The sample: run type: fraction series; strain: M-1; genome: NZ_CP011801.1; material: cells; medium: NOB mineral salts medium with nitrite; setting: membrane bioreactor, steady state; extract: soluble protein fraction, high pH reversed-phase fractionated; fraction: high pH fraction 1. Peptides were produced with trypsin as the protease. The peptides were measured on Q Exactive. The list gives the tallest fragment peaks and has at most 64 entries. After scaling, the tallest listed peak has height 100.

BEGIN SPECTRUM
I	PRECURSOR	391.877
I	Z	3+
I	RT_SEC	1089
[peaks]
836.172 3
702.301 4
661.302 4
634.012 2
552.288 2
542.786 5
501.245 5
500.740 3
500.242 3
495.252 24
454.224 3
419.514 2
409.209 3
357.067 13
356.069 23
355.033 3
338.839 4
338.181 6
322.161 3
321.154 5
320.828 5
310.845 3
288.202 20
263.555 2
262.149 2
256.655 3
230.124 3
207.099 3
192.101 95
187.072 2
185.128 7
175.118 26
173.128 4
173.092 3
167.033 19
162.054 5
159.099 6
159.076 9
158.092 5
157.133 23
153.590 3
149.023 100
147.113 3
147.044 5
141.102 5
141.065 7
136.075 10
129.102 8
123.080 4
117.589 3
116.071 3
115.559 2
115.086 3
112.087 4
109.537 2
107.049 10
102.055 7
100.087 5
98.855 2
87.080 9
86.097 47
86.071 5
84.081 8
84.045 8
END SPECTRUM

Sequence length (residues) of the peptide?
It has 10 residues.

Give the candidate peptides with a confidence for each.
ALTARDEEIR
Confidence: fairly high

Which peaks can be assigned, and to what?
immonium E-H2O = 84.05 | immonium L/I = 86.10 | immonium E = 102.06 | immonium R-NH3 = 112.09 | a2 = 157.13 | y1-NH3 = 158.09 | y1 = 175.12 | b2 = 185.13 | y2 = 288.20 | y6^2 = 409.21 | y8^2 = 495.25 | y9-H2O^2 = 542.79 | y5 = 661.30